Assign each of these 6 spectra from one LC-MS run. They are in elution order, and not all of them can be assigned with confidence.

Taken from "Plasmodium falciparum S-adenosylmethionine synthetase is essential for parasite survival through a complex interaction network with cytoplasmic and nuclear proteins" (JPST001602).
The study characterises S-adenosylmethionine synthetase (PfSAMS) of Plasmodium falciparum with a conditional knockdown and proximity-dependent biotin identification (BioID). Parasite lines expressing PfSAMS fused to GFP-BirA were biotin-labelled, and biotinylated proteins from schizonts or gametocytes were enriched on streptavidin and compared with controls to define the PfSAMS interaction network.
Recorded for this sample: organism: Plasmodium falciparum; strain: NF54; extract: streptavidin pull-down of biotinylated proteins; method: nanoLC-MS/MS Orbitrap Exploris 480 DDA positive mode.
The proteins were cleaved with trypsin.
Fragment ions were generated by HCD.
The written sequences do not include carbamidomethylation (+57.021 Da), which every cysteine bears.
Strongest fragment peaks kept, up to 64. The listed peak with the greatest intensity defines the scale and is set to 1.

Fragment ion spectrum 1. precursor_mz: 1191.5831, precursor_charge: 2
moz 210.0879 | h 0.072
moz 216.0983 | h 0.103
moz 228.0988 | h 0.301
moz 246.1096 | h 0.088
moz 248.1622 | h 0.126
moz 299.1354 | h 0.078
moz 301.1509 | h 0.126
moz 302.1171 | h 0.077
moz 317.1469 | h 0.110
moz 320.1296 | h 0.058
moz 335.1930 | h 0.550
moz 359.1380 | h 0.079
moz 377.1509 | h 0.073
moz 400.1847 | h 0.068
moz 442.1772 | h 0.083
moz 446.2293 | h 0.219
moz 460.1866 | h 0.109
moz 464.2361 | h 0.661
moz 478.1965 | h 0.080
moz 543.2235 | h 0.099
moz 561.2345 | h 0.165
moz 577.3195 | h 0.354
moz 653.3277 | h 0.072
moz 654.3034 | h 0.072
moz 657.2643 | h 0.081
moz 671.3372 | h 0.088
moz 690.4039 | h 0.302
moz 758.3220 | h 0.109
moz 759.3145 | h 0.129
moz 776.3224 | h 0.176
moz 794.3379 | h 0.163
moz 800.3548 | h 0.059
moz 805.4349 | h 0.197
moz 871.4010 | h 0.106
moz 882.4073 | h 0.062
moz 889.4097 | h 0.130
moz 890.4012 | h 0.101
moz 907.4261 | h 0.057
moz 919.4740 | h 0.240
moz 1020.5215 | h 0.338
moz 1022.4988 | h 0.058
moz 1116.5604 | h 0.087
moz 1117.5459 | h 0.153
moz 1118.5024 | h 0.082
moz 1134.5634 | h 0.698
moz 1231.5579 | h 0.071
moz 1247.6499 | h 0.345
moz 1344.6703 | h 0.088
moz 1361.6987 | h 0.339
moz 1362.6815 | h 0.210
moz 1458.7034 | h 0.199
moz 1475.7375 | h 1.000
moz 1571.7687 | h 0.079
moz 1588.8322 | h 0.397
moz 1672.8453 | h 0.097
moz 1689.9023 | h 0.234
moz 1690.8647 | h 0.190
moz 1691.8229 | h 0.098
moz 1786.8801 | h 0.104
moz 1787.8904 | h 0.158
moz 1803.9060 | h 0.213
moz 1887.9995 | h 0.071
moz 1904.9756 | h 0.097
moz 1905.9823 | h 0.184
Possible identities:
- ASSMTTNTINNLNTNDLIESTK - secure
Ion assignments: 1475.7375 -> y13 | 1134.5634 -> y10 | 464.2361 -> y4 | 335.1930 -> y3 | 1588.8322 -> y14 | 577.3195 -> y5 | 1247.6499 -> y11 | 1361.6987 -> y12 | 1020.5215 -> y9 | 690.4039 -> y6 | 228.0988 -> b3-H2O | 919.4740 -> y8 | 446.2293 -> y4-H2O | 1803.9060 -> y16 | 1458.7034 -> y13-NH3 | 805.4349 -> y7 | 1905.9823 -> y17 isotope | 776.3224 -> b8-H2O | 561.2345 -> b6-H2O | 794.3379 -> b8 | 1787.8904 -> y16-NH3 isotope | 1117.5459 -> y10-NH3 | 889.4097 -> b9-H2O | 248.1622 -> y2 | 317.1469 -> int. TTN | 460.1866 -> b5-H2O | 1786.8801 -> y16-NH3 | 216.0983 -> int. TN | 890.4012 -> b9-NH3 | 1904.9756 -> y17 | 1672.8453 -> y15-NH3 | 1344.6703 -> y12-NH3 | 246.1096 -> b3 | 1116.5604 -> y10-H2O | 478.1965 -> b5 | 359.1380 -> b4-H2O | 299.1354 -> int. TTN-H2O | 302.1171 -> int. SMT-H2O | 377.1509 -> b4 | 1231.5579 -> b12-NH3 | 320.1296 -> int. SMT | 907.4261 -> b9

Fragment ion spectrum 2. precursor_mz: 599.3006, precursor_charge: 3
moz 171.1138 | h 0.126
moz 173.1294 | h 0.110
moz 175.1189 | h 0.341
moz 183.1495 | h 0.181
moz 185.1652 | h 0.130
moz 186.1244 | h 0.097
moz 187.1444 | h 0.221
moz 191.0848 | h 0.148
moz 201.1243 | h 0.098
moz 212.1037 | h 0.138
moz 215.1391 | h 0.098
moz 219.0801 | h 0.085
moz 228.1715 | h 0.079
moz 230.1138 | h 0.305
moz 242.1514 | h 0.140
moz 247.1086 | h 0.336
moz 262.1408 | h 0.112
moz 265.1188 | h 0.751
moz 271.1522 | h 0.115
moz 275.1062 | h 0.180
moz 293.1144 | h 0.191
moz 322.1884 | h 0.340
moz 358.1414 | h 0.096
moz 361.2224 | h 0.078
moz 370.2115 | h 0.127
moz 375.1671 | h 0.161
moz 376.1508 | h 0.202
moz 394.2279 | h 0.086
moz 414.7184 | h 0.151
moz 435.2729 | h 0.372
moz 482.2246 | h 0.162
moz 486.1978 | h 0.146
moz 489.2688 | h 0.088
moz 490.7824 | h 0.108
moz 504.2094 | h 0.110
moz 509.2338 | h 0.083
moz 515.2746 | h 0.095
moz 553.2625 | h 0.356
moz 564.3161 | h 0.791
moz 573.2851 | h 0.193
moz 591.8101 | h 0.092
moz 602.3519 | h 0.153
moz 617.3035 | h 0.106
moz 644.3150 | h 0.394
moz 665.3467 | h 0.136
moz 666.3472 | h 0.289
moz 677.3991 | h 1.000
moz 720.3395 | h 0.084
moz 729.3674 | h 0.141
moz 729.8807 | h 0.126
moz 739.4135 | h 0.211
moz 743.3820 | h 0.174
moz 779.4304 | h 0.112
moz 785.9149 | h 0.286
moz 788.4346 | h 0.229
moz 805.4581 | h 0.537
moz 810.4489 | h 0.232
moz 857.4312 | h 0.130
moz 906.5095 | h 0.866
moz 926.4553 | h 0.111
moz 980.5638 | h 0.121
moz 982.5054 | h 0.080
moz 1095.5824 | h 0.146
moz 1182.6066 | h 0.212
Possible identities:
- RNPFEVNCLIAGYDK - probable
Ion assignments: 644.3150 -> b5 | 553.2625 -> y5 | 666.3472 -> y6 | 743.3820 -> b6 | 482.2246 -> y4 | 857.4312 -> b7 | 271.1522 -> b2 | 779.4304 -> y7 | 262.1408 -> y2 | 515.2746 -> b4 | 509.2338 -> b8++
Probably mixed in: EYTQLEIFR [z=2] - 175.1189 -> y1 | 293.1144 -> b2 | 322.1884 -> y2 | 435.2729 -> y3 | 564.3161 -> y4 | 677.3991 -> y5 | 805.4581 -> y6 | 906.5095 -> y7

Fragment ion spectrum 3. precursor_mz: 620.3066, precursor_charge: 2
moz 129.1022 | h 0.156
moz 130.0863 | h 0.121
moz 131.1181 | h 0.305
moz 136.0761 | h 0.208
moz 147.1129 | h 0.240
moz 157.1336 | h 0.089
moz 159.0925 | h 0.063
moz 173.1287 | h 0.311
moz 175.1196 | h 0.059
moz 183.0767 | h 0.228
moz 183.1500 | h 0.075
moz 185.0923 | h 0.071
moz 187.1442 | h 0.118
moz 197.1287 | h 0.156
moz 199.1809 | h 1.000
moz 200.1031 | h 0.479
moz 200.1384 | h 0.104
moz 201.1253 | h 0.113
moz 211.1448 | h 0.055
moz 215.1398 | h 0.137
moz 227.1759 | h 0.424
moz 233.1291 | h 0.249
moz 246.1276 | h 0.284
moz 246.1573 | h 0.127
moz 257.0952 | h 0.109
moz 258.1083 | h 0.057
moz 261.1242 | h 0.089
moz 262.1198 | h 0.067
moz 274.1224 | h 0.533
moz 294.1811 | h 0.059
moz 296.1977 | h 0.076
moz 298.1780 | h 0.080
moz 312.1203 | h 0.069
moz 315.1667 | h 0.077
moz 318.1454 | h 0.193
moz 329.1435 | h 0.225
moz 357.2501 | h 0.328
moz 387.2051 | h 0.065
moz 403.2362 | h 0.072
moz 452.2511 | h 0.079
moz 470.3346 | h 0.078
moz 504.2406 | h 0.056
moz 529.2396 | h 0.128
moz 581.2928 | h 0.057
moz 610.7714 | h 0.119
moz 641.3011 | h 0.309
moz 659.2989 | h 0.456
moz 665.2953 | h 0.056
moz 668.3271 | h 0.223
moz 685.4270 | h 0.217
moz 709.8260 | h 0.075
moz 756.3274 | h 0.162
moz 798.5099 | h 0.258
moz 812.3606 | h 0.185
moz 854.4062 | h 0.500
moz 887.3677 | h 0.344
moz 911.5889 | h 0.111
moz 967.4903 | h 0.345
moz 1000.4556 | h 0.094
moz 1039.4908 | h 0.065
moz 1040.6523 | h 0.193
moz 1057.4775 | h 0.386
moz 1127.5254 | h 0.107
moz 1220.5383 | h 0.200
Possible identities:
- SLNIFNMDSAK - probable
Ion assignments: 173.1287 -> a2 | 147.1129 -> y1 | 812.3606 -> y7 | 129.1022 -> y1-H2O | 130.0863 -> y1-NH3 | 201.1253 -> b2 | 200.1384 -> y2-H2O | 315.1667 -> b3 | 1039.4908 -> y9 | 665.2953 -> y6
Probably mixed in: AQEILSQLPIK [z=2] - 200.1031 -> b2 | 329.1435 -> b3 | 357.2501 -> y3 | 470.3346 -> y4 | 685.4270 -> y6 | 798.5099 -> y7 | 911.5889 -> y8

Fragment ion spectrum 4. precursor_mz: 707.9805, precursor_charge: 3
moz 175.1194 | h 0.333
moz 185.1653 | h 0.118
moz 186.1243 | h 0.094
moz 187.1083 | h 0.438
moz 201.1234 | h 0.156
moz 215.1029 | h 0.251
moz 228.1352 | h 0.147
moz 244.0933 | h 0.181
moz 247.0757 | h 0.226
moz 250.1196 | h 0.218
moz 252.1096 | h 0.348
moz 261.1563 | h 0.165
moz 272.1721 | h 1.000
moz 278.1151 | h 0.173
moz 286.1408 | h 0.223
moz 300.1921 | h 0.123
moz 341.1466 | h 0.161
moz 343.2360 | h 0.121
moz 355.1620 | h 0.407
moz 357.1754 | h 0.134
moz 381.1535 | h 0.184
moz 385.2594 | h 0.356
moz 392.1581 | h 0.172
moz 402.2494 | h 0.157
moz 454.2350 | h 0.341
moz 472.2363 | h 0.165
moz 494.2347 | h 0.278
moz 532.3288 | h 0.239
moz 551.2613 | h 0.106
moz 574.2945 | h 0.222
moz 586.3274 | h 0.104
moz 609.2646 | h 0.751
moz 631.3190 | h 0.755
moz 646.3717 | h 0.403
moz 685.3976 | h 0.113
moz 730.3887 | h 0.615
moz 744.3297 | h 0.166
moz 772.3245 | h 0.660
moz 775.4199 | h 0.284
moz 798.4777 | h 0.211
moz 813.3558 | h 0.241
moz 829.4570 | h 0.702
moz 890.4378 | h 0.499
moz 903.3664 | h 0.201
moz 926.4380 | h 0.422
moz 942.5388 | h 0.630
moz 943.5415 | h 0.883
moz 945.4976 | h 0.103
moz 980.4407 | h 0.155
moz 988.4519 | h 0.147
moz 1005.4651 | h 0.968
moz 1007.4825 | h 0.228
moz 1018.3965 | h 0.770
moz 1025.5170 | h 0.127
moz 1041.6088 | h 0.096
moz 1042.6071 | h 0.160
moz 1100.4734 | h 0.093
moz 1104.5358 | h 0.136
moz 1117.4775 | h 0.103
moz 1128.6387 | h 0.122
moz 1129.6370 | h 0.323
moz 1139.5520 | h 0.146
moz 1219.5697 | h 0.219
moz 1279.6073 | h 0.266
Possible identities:
- HNEIDYMDVDDENFLPR - secure
Ion assignments: 272.1721 -> y2 | 1005.4651 -> y8 | 1018.3965 -> b8 | 609.2646 -> b5 | 772.3245 -> b6 | 890.4378 -> y7 | 187.1083 -> int. DV-CO | 646.3717 -> y5 | 385.2594 -> y3 | 252.1096 -> b2 | 175.1194 -> y1 | 775.4199 -> y6 | 494.2347 -> b4 | 215.1029 -> int. DV | 532.3288 -> y4 | 247.0757 -> int. MD | 1219.5697 -> y10 | 903.3664 -> b7 | 381.1535 -> b3 | 244.0933 -> int. NE | 744.3297 -> a6 | 988.4519 -> y8-NH3 | 1104.5358 -> y9 | 357.1754 -> int. NEI | 1117.4775 -> b9
Probably mixed in: DGISVIVVGGDINR [z=2] - 286.1408 -> b3 | 402.2494 -> y3 | 574.2945 -> y5 | 631.3190 -> y6 | 730.3887 -> y7 | 829.4570 -> y8 | 942.5388 -> y9 | 1041.6088 -> y10 | 1128.6387 -> y11

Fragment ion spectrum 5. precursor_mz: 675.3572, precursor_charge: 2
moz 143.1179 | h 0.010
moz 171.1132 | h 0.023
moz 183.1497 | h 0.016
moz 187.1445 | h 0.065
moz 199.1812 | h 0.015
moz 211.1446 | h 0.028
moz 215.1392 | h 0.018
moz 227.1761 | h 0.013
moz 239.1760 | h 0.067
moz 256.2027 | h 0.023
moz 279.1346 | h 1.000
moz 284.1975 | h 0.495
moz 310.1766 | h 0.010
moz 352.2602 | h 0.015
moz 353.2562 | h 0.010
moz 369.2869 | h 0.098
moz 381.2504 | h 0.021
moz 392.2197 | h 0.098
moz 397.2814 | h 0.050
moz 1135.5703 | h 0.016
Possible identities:
- TLSSLFYLDYK - uncertain
Ion assignments: 187.1445 -> a2 | 215.1392 -> b2 | 1135.5703 -> y9 | 310.1766 -> y2

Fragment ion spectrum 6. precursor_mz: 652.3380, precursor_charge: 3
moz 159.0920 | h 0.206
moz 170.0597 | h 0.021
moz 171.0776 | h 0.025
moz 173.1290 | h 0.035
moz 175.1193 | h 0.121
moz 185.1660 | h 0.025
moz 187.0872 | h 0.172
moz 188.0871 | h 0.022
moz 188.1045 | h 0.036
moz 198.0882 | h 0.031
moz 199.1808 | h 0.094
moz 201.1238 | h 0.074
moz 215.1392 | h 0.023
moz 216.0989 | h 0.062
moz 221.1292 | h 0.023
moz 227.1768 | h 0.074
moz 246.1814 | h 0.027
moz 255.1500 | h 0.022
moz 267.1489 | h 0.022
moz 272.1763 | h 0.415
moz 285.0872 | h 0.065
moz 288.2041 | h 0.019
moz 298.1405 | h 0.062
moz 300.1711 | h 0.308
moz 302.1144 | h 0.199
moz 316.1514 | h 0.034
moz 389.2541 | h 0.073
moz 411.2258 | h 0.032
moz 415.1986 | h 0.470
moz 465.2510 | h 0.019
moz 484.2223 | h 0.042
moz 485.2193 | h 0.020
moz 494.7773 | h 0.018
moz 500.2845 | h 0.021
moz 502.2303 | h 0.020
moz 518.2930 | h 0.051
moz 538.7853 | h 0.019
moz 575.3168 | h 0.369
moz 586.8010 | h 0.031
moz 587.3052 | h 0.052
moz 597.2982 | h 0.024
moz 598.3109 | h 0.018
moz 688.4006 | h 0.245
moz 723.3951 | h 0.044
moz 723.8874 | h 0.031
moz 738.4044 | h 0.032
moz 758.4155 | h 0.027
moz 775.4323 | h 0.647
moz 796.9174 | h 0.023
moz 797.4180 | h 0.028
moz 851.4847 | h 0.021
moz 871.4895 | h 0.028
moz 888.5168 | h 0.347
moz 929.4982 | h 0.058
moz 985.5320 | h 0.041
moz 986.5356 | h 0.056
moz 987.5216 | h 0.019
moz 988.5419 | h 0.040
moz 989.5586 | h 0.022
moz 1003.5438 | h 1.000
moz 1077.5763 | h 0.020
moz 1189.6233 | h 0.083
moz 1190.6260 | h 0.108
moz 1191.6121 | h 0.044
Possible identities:
- NTFFGSAEIHIYSEIVK - probable
Ion assignments: 216.0989 -> b2 | 723.3951 -> y13++ | 988.5419 -> y8 | 188.1045 -> a2 | 738.4044 -> y6 | 198.0882 -> b2-H2O | 797.4180 -> y14++ isotope | 246.1814 -> y2 | 796.9174 -> y14++ | 851.4847 -> y7 | 494.7773 -> y8++
Probably mixed in: LWDLSLGETIR [z=2] - 175.1193 -> y1 | 288.2041 -> y2 | 300.1711 -> b2 | 389.2541 -> y3 | 415.1986 -> b3 | 518.2930 -> y4 | 575.3168 -> y5 | 688.4006 -> y6 | 775.4323 -> y7 | 888.5168 -> y8 | 1003.5438 -> y9 | 1189.6233 -> y10